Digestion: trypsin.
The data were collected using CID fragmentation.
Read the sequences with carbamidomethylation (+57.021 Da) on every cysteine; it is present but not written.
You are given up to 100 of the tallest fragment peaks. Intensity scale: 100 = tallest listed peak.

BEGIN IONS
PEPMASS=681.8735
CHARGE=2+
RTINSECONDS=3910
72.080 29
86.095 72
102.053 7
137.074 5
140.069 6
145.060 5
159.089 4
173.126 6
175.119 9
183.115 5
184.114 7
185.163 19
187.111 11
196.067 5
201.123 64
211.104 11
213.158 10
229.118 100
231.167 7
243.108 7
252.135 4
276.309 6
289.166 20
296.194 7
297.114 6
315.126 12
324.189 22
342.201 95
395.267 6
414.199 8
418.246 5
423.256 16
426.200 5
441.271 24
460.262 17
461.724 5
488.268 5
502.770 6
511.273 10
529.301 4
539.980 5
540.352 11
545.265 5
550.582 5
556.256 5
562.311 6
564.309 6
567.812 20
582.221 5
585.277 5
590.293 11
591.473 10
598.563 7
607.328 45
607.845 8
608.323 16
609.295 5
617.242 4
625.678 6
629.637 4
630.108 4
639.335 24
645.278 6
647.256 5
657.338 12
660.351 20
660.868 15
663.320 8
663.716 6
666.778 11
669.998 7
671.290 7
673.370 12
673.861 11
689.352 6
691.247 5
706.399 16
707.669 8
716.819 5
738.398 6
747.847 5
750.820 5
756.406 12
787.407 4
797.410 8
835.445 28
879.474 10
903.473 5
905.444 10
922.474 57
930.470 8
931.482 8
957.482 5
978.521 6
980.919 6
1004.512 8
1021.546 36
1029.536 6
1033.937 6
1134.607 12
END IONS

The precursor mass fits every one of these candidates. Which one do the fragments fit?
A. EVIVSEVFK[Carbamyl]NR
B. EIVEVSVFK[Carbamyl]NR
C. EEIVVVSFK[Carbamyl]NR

The answer is EVIVSEVFK[Carbamyl]NR, option A. Counting the matched b and y ions gives 17 for A, 11 for B and 6 for C.

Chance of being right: 90%
Peak identities: Imm-V 72.080; Imm-L/I 86.095; a1 102.053; y1 175.119; int(VI-CO) 185.163; a2 201.123; b2-H2O 211.104; int(VI) 213.158; b2 229.118; y2 289.166; b3-H2O 324.189; b3 342.201; int(VFK[Carbamyl]) 418.246; b4-H2O 423.256; b4 441.271; y3 460.262; y8-NH3++ 502.770; y8++ 511.273; y9++ 567.812; y4-NH3 590.293; y4 607.328; b6-H2O 639.335; b6 657.338; parent-NH3++ 673.370; y5 706.399; b7-H2O 738.398; b7 756.406; y6 835.445; b8 903.473; y7-NH3 905.444; y7 922.474; y8-NH3 1004.512; y8 1021.546; y9 1134.607